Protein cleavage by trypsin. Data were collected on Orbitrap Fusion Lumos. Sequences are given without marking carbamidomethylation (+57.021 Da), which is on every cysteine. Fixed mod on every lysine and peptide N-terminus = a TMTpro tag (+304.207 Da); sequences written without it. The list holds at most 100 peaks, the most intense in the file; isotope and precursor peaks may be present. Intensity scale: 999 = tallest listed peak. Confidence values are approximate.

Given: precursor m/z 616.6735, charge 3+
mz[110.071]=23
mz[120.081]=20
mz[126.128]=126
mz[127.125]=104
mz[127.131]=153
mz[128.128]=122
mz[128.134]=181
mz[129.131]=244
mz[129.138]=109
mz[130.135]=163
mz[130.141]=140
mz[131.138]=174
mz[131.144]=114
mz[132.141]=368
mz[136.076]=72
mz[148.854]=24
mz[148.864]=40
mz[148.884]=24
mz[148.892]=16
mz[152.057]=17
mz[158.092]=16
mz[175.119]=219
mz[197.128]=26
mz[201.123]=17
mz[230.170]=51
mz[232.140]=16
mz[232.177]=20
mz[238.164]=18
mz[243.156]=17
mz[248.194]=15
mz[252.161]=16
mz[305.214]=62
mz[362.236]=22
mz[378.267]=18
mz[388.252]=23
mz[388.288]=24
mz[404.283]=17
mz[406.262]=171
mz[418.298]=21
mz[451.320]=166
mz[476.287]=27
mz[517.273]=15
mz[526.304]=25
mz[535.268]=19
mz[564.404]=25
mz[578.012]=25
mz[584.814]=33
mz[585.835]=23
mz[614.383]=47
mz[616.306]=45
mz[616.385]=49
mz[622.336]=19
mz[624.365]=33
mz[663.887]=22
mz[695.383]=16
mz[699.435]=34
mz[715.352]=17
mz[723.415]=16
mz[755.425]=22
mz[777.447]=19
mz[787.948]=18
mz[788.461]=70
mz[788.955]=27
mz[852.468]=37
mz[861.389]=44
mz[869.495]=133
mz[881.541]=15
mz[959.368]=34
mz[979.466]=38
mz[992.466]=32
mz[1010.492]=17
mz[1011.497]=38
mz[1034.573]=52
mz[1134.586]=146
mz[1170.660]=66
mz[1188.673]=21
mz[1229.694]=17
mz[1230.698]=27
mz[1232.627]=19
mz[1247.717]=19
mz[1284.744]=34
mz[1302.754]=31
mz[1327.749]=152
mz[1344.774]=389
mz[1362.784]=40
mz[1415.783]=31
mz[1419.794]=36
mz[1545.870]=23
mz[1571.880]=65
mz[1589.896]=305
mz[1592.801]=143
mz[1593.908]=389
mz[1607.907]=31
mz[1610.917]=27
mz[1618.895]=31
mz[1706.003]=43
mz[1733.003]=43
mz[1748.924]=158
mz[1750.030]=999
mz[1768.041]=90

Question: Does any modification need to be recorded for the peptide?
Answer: Yes, phosphorylation on S6.

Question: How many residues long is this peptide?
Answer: Residue count: 13.

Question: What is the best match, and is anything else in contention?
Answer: TPPVLS(ph)PVRVQDR (confident, 99%)

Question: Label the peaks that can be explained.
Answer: y1 +R = 175.119, y4 +VQD = 517.273, y7 +PVR = 869.495, b1 +T = 406.262, b4 +PPV = 699.435, y1-NH3 = 158.092, y7-NH3 = 852.468, y9-H3PO4++ = 526.304, y11-H3PO4 = 1247.717, y11-H3PO4++ = 624.365, y12-H3PO4 = 1344.774, b6-H3PO4 = 881.541, b12-H3PO4++ = 788.461, a1 = 378.267, internal PVRVQD = 695.383, whole tag = 305.214, reporter = 126.128, reporter = 127.125, reporter = 127.131, reporter = 128.128, reporter = 128.134, reporter = 129.131, reporter = 129.138, reporter = 130.135, reporter = 130.141, reporter = 131.138, reporter = 131.144, reporter = 132.141

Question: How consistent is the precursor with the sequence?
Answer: The theoretical m/z is 616.6736, which gives an error of -0.2 ppm.